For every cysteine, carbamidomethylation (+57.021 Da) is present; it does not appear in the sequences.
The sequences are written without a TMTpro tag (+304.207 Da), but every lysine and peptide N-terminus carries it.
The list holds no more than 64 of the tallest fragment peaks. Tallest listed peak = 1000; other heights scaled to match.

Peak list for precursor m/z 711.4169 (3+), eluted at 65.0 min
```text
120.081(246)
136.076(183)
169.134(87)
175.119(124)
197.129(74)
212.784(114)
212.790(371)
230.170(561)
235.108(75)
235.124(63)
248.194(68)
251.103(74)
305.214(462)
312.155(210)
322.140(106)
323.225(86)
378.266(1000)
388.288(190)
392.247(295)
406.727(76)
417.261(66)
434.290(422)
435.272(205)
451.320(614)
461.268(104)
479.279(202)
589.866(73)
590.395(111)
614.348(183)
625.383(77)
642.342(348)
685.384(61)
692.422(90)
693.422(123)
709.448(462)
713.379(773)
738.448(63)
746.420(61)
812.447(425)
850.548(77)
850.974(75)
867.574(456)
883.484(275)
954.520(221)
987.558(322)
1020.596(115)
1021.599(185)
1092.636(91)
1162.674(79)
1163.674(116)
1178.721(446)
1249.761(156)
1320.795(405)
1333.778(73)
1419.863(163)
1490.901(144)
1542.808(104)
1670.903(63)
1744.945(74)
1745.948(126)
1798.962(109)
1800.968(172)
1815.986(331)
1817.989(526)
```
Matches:
  SSYAVAAPVDFLRK (prob. 0.99)
Modifications: only the fixed ones | Formula: C86[13C]14H160N20[15N]4O26 | Intensity explained: 55% | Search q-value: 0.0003 | Protein: Membrane-associated phosphatidylinositol transfer protein 1 (Pitpnm1, Q5U2N3) | Residues: 1188-1201 | Measured neutral mass: 2131.229 Da | Order taken from the database: P8-D10, F11-R13
Identified fragments:
ion	m/z
immonium F	120.08
immonium Y	136.08
internal-PV-CO	169.13
internal-PV	197.13
internal-YA	235.11
internal-SY	251.10
intact tag	305.21
internal-PVD	312.16
internal-SYA	322.14
b1+	392.25
internal-FLR	417.26
y4++	434.29
y1+	451.32
b2-H2O+	461.27
b2+	479.28
y7++	589.87
y2-NH3+	590.40
a3+	614.35
y8++	625.38
b3+	642.34
a4+	685.38
b4+	713.38
b5+	812.45
y4-NH3+	850.55
y4+	867.57
b6+	883.48
b7+	954.52
y7+	1178.72
y8+	1249.76
y9+	1320.80
y10+	1419.86
y11+	1490.90

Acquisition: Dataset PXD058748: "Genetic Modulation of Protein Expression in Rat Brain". The biological source of the sample is Rattus norvegicus. Sample details: material: whole brain. The digest was prepared with trypsin. Instrument = Orbitrap Fusion; fragmentation = HCD.